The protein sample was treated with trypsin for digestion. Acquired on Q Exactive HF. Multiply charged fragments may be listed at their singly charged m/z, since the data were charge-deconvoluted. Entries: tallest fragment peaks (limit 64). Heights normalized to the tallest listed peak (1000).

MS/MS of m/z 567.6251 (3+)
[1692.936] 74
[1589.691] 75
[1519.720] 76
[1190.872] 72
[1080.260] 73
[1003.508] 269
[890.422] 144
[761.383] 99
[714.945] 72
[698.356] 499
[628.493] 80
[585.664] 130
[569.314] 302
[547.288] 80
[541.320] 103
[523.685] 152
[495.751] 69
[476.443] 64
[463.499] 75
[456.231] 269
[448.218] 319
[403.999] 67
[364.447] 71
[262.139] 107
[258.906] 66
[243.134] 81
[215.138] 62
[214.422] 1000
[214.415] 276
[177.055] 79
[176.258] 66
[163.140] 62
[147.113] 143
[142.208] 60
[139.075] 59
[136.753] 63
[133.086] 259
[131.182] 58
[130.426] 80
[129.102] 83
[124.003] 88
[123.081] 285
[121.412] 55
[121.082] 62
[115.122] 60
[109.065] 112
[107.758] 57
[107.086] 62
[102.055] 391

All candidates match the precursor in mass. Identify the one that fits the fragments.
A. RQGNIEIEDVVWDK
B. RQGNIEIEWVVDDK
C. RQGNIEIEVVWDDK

Answer: A

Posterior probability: 0.99
Ion assignments:
698.356 → b6
102.055 → imm. E
448.218 → y3
569.314 → b5
1003.508 → y8
456.231 → b4
890.422 → y7
147.113 → y1
262.139 → y2
541.320 → a5
761.383 → y6
129.102 → y1-H2O
547.288 → y4